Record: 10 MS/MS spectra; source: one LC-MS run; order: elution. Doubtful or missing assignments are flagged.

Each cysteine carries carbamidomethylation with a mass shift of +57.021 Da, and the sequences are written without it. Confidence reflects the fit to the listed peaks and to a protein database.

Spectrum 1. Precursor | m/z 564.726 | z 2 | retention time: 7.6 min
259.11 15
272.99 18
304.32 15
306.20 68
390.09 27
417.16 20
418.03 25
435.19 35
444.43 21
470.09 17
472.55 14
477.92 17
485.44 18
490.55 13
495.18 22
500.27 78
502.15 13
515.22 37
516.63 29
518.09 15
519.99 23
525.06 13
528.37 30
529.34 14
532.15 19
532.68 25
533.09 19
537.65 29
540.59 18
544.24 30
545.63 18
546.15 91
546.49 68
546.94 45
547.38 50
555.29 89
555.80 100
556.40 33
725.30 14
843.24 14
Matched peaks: none
Assignment: none found

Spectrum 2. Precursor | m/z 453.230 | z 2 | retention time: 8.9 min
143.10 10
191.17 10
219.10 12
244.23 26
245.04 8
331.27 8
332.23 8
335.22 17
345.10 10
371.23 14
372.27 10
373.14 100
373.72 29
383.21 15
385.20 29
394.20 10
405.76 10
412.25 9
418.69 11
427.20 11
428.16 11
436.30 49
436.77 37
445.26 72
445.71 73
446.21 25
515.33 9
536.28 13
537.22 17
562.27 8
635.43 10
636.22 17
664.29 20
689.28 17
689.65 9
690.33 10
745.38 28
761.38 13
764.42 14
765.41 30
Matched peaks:
335.22 y_3
143.10 b_2
745.38 y_7-H2O
383.21 b_4-H2O
244.23 a_3
373.14 y_7-H2O++ or a_4
Assignment: AAEEVATSK
Reliability: 35%

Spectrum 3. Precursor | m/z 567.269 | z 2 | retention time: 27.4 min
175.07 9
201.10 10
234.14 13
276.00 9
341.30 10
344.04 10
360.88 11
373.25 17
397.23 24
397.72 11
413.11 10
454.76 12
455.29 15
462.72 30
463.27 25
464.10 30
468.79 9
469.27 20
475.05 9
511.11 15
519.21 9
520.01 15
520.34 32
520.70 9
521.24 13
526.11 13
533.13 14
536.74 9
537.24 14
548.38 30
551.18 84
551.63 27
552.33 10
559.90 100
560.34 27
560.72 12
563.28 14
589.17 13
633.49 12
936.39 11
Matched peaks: none
Assignment: unknown

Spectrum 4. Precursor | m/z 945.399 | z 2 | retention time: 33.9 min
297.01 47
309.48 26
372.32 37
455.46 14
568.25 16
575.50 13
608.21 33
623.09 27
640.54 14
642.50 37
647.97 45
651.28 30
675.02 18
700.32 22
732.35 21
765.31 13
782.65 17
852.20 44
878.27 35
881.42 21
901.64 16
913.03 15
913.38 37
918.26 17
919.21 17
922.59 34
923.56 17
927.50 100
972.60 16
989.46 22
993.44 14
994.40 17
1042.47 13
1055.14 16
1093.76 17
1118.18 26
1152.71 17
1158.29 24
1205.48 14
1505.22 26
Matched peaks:
732.35 y_8
918.26 y_10
989.46 y_11
1118.18 y_12
1158.29 b_13
Assignment: EAGEAGEAGEAGEAGEAGEAK
Reliability: 50%

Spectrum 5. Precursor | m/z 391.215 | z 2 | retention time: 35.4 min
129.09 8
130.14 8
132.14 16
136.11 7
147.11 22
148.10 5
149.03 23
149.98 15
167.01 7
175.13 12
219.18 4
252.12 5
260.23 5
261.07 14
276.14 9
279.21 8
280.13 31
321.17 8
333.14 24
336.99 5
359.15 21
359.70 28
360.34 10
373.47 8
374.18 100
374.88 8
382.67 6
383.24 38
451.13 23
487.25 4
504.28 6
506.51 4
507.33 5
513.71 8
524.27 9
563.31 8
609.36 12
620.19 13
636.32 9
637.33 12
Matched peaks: none
Assignment: none found

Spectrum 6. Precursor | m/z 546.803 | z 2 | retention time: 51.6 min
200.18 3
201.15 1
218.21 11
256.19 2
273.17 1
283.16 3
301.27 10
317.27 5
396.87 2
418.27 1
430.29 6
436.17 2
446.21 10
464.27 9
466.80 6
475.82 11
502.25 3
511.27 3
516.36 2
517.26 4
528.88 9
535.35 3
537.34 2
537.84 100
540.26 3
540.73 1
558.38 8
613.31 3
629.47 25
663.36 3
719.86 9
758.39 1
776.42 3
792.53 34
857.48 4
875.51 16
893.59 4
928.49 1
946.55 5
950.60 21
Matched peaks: none
Assignment: no reliable match

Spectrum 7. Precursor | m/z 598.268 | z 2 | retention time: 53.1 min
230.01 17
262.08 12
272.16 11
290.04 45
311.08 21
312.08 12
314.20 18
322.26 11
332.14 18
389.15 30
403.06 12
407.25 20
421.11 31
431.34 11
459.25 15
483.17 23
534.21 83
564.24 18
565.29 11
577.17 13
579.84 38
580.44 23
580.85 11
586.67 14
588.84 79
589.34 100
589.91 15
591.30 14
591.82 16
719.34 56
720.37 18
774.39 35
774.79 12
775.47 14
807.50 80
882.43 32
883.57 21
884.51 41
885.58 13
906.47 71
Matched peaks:
407.25 y_3
591.30 y_5
720.37 y_6
807.50 y_7
906.47 y_8
290.04 b_2
389.15 b_3
272.16 b_2-H2O
262.08 a_2
589.34 p-H2O++
Assignment: CEVSEAIMEK
Reliability: 80%

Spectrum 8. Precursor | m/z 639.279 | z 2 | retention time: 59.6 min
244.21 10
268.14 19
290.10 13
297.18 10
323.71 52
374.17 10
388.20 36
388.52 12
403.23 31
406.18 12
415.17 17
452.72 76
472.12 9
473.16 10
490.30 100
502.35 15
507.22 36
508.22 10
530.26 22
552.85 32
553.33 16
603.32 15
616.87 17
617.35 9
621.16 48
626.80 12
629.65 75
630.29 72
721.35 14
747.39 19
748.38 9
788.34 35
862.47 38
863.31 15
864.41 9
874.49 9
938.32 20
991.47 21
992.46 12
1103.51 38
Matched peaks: none
Assignment: no confident match

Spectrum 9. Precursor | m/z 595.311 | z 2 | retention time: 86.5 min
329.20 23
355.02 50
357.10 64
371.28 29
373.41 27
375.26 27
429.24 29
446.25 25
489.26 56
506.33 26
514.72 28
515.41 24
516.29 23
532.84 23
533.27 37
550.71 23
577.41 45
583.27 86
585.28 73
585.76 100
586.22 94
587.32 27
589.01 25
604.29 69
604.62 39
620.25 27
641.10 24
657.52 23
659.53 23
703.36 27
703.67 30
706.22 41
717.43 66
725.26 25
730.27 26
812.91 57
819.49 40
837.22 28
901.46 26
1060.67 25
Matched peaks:
373.41 y_3
819.49 y_7
371.28 b_4
586.22 p-H2O++
Assignment: SADPAFLDVVR
Reliability: 30%

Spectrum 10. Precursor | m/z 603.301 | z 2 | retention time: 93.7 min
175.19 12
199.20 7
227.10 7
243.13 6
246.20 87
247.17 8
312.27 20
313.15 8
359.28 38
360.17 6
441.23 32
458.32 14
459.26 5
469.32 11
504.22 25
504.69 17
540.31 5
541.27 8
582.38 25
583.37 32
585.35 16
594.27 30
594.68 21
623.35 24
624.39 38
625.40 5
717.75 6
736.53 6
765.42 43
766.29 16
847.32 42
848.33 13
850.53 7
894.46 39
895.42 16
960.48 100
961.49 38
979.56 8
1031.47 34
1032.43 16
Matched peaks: none
Assignment: no peptide assigned

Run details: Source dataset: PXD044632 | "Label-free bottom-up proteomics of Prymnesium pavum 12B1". The sample material stems from Prymnesium parvum. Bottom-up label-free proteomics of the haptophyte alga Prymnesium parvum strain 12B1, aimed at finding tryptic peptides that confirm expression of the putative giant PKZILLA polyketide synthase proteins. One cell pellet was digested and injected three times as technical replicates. Protease for the digest: trypsin. Note that the data were acquired on Orbitrap Fusion with CID fragmentation. Fragment m/z values are accurate only to about 0.5.